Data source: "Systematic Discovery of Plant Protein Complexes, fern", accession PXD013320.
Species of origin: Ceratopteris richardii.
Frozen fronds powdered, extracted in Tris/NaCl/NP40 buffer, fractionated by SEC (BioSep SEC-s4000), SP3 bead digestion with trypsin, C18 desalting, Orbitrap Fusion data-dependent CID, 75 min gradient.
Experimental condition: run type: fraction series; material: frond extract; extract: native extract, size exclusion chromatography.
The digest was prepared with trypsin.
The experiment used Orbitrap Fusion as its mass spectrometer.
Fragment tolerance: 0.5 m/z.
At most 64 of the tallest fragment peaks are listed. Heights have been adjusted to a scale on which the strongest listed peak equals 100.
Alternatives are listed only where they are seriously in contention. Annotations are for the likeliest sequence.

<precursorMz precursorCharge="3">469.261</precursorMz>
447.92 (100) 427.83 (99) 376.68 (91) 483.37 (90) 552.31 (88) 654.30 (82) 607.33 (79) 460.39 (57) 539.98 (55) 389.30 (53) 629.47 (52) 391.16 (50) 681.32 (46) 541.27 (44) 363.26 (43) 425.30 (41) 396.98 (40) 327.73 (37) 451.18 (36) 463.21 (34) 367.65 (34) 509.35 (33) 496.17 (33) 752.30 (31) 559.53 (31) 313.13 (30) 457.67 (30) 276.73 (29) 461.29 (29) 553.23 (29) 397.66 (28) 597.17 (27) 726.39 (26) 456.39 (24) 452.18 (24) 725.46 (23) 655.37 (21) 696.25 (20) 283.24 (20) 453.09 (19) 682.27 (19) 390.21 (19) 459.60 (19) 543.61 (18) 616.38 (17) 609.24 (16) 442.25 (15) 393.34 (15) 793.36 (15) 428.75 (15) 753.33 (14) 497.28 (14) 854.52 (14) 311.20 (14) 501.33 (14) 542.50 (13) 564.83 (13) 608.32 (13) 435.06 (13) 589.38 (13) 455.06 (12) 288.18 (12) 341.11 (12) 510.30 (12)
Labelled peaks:
  288.18 y2 +LR
  389.30 y3 +T
  552.31 y4 +Y
  276.73 y4++
  681.32 y5 +E
  341.11 y5++
  752.30 y6 +A
  376.68 y6++
  313.13 b3 +KPS
  442.25 b4 +E
  541.27 b5 +V
  654.30 b6 +I
  327.73 b6++
  725.46 b7 +A
  363.26 b7++
  854.52 b8 +E
  427.83 b8++
  509.35 b9++ +Y
  616.38 b11++ +TL
  463.21 p-H2O+++
  390.21 y3 13C
  553.23 y4 13C
  655.37 b6 13C
  682.27 y5 13C
  753.33 y6 13C
Rank 1: KPSEVIAEYTLR
Match confidence: 0.99
Formula: C63H104N16O20
Share of listed intensity explained: 44%
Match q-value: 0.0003
From protein: Fructose-bisphosphate aldolase (KP509_38G005300, A0A8T2Q1B7)
Neutral mass: 1404.761 Da